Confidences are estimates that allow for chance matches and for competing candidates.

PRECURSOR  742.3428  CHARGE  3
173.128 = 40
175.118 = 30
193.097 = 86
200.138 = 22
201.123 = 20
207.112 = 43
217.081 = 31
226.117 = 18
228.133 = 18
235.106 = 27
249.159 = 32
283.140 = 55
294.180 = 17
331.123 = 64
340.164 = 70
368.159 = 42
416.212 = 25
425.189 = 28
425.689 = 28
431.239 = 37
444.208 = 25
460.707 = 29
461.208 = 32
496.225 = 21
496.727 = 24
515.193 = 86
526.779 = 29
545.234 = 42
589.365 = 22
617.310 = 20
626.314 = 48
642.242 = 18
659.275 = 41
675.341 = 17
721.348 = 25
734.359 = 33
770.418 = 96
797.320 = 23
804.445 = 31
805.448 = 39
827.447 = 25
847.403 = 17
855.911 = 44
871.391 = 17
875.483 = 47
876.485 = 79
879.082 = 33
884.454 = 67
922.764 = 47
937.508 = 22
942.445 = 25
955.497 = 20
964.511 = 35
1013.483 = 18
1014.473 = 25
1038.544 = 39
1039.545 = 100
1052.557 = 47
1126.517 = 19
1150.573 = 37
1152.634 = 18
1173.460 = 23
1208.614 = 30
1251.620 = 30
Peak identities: 294.180 (y2 +FK) | 431.239 (y3 +H) | 770.418 (y6 +PEI) | 884.454 (y7 +N) | 955.497 (y8 +A) | 1052.557 (y9 +P) | 526.779 (y9^2) | 855.911 (y15^2) | 368.159 (b2 +[Carbamidomethyl]-YF) | 515.193 (b3 +M[Oxidation]) | 797.320 (b6 +PGQ) | 1173.460 (b9 +FDN) | 847.403 (y15-17^2) | 193.097 (a1) | 340.164 (a2) | 283.140 (int. PGQ) | 545.234 (int. PGQFD) | 659.275 (int. PGQFDN)
Match: [Carbamidomethyl]-YFM[Oxidation]PGQFDNPANPEIHFK
Conf.: favoured

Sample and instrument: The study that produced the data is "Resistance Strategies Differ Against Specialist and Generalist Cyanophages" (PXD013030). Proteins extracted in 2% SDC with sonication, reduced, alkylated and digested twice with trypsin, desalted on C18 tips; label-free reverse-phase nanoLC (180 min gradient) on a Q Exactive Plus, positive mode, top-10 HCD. Sample conditions: organism: Synechococcus; treatment: cyanophage infection. The sample was digested using trypsin. Precursors were fragmented using HCD.